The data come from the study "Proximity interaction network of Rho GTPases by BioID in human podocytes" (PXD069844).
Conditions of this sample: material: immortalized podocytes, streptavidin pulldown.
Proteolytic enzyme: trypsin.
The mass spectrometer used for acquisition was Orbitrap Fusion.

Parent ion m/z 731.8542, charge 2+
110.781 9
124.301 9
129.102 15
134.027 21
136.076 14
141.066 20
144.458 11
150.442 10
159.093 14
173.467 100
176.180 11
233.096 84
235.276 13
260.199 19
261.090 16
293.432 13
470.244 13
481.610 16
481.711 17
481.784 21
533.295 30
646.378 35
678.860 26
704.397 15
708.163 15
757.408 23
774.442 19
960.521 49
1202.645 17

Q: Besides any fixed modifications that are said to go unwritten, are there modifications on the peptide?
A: Yes, the peptide bears carboxymethylation on C1.

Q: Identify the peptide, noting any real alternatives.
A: C[+58.0055]VNQWQLSGELK
How sure: 99%
Not ruled out: -

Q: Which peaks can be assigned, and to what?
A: {"y2 +LK": 260.199, "y5 +SGE": 533.295, "y6 +L": 646.378, "y7 +Q": 774.442, "y8 +W": 960.521, "b2 +C[+58.0055]V": 261.090, "y1-H2O": 129.102, "y7-NH3": 757.408, "a1": 134.027, "a2": 233.096, "imm(W)": 159.093}

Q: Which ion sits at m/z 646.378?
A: m/z 646.378 is labelled y6, which refers to the last 6 residues (LSGELK), charge 1+.

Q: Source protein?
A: THO complex subunit 6 (THOC6, Q86W42), residues 279 to 290.

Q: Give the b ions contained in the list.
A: b2.

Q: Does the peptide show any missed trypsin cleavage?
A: Missed cleavages: none.